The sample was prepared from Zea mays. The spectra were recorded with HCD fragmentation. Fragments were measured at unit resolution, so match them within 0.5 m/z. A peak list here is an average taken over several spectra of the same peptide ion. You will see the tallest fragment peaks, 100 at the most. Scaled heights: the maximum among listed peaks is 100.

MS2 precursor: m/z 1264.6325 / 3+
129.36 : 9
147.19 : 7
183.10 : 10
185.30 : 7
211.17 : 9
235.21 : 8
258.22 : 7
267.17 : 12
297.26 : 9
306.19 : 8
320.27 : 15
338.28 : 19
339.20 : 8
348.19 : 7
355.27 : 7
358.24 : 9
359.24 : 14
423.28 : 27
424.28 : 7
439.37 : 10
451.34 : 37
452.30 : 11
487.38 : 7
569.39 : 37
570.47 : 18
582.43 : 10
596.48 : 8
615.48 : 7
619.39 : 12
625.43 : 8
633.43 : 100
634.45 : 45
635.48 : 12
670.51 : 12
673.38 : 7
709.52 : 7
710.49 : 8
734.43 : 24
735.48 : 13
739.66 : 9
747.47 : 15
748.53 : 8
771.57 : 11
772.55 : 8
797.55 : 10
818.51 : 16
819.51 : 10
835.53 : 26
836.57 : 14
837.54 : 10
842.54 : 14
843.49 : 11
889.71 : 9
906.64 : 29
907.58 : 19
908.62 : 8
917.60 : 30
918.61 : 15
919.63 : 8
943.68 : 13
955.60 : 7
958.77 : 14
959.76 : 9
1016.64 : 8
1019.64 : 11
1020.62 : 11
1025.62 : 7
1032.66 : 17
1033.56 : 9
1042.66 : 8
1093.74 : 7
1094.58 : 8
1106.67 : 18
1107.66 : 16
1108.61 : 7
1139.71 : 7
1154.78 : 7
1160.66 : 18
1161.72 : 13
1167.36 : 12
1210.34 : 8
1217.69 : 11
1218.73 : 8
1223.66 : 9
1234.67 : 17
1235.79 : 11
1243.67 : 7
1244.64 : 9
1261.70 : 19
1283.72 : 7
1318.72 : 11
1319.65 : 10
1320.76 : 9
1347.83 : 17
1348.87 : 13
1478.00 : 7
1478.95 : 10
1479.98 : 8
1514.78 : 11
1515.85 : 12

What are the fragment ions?
mz,ion
147.19,y1 +K
423.28,y3 +M(+15.99)E
633.43,y5 +PL
734.43,y6 +T
835.53,y7 +T
906.64,y8 +A
1019.64,y9 +L
1106.67,y10 +S
1234.67,y11 +Q
1347.83,y12 +L
1139.71,y20^2
267.17,b2 +HE
338.28,b3 +A
451.34,b4 +L
619.39,b6 +PA
747.47,b7 +Q
818.51,b8 +A
917.60,b9 +V
1032.66,b10 +D
1160.66,b11 +Q
1261.70,b12 +T
1318.72,b13 +G
1514.78,b15 +PV
943.68,b18^2 +QNE
258.22,y2-H2O
615.48,y5-H2O
1217.69,y11-NH3
320.27,b3-H2O
1243.67,b12-H2O
1244.64,b12-NH3
424.28,y3+i
452.30,b4+i
634.45,y5+i
735.48,y6+i
748.53,b7+i
819.51,b8+i
836.57,y7+i
907.58,y8+i
918.61,b9+i
1033.56,b10+i
1107.66,y10+i
1161.72,b11+i
1218.73,y11-NH3+i
1235.79,y11+i
1319.65,b13+i
1348.87,y12+i
1515.85,b15+i

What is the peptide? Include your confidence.
HEALPAQAVDQTGPVQNEVEAM(+15.99)ILQSLATTPLM(+15.99)EK 0.99

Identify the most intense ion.
m/z 633.43 = y5; the last 5 residues (PLMEK), charge 1+.

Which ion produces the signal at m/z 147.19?
The signal at m/z 147.19 is annotated y1: the last residue (K), charge 1+.